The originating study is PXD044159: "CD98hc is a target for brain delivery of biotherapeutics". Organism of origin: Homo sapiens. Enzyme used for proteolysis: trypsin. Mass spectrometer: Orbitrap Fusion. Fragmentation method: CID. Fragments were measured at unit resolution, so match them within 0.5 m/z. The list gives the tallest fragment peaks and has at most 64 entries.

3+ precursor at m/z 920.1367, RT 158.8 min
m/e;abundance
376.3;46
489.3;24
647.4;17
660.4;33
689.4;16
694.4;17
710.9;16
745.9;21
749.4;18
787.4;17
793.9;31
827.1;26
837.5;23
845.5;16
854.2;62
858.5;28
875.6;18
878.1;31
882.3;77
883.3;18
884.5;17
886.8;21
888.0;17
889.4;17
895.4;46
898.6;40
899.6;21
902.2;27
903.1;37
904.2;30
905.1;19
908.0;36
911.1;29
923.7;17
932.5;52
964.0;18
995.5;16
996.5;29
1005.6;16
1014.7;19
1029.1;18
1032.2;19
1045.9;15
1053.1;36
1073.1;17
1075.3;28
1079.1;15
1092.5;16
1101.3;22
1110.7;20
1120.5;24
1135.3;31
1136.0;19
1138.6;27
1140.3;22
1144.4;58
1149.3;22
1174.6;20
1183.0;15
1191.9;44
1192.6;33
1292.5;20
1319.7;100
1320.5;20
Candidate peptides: {"NSLFFSAQPFEITASTNNEGNLK[+229.1629]": 0.99}
PTMs: a TMT 6/10/11-plex tag on K23
Elemental formula: C120[13C]4H189N30[15N]O40
Monoisotopic mass: 2757.3813 Da
Matched intensity: 24%
Bonds covered: 9 of 22
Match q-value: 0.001
Precursor neutral mass: 2757.388 Da
Order not fixed by the main ion series: N1-F4, F5-S6, P9-E11, T13-E19, G20-N21
Annotation:
932.5 → y15++
895.4 → b8
376.3 → y1
1191.9 → b22++
660.4 → y4
1135.3 → b21++
996.5 → y16++
489.3 → y2
1149.3 → y19++
745.9 → y12++
1032.2 → y17++
749.4 → b7-H2O
689.4 → y11++
1183.0 → b22-H2O++